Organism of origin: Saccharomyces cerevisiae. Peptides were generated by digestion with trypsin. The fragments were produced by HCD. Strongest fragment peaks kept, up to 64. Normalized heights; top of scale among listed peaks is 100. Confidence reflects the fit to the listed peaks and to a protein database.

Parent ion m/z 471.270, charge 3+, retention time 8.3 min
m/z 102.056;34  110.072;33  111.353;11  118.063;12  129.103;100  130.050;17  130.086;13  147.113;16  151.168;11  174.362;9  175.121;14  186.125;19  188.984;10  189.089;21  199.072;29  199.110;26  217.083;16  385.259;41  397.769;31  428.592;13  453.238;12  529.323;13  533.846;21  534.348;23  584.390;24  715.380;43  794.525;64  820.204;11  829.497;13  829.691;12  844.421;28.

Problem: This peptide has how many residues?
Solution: 13 residues long.

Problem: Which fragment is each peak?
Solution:
- a1, 102.056
- b1, 130.050
- y1, 175.121
- int(GK), 186.125
- a2, 189.089
- b2-H2O, 199.072
- b2, 217.083
- y3, 385.259
- y7^2, 397.769
- y10^2, 533.846
- y10^2 M+1, 534.348
- y5, 584.390
- y7, 794.525

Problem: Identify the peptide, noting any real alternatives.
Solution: [Acetyl]-SSESGKPIAKPIR (high)

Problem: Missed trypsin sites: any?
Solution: None were missed.

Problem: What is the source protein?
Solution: Mitochondrial import inner membrane translocase subunit TIM54 (TIM54, P47045), residues 2 to 14.

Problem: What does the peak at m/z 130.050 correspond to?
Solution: mz=130.050; ion=b1; description=the first residue (S), charge 1+

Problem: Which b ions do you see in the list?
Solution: b1 and b2.